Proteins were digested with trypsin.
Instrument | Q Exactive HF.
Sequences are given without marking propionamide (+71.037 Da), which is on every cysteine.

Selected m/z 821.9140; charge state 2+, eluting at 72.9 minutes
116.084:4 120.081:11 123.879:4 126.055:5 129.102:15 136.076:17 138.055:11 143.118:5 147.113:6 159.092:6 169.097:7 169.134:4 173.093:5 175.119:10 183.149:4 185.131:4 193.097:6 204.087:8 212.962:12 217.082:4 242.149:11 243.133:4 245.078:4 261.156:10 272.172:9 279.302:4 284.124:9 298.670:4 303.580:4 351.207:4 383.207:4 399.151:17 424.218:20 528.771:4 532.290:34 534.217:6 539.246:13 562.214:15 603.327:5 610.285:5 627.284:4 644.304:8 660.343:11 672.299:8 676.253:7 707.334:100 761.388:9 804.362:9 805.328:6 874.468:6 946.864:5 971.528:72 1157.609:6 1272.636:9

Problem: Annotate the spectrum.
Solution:
m/z 136.076: Imm-Y
m/z 159.092: Imm-W
m/z 175.119: y1
m/z 242.149: b3
m/z 532.290: y4
m/z 603.327: y5
m/z 644.304: a6
m/z 660.343: y6
m/z 672.299: b6
m/z 761.388: y7
m/z 874.468: y8
m/z 971.528: y9
m/z 1157.609: y10
m/z 1272.636: y11

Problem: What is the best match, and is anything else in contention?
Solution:
- AGLEDWPLTGAPPYR [0.99]

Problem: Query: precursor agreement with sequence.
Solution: Calculation gives m/z 821.9148, hence an error of -1.0 ppm.